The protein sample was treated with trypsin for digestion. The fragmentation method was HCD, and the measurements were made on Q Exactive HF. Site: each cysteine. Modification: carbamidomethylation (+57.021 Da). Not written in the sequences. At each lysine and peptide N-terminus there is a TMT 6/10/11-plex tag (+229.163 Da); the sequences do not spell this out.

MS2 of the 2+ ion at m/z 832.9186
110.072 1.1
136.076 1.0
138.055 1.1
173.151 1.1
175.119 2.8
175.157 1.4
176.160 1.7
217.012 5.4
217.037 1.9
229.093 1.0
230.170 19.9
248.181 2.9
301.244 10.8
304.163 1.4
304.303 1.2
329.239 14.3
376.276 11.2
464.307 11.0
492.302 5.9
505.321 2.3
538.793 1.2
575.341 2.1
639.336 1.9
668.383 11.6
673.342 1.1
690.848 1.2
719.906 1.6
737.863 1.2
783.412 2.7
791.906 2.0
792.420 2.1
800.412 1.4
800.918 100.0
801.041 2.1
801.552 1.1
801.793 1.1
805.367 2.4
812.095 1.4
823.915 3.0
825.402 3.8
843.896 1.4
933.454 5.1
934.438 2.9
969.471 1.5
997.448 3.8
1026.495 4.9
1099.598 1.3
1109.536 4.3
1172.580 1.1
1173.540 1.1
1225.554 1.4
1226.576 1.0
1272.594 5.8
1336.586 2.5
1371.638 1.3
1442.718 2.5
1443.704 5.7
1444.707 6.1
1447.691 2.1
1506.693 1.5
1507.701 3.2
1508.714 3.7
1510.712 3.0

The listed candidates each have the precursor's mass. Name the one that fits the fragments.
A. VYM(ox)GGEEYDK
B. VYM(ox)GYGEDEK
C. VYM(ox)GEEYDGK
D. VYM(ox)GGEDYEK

VYM(ox)GGEDYEK, labeled D. Matched fragment ions of the b and y series: 9 for A, 9 for B, 9 for C and 12 for D.

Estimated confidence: 0.99
Peak assignments:
136.08  Imm-Y
230.17  whole tag
301.24  a(1)
329.24  b(1)
376.28  y(1)
464.31  a(2)
492.30  b(2)
505.32  y(2)
575.34  b(3)-64
639.34  b(3)
668.38  y(3)
783.41  y(4)
800.92  precursor-64^2
823.92  precursor-18^2
933.45  b(7)-64
969.47  y(6)
997.45  b(7)
1026.50  y(7)
1109.54  y(8)-64
1173.54  y(8)
1225.55  b(9)-64
1272.59  y(9)-64
1336.59  y(9)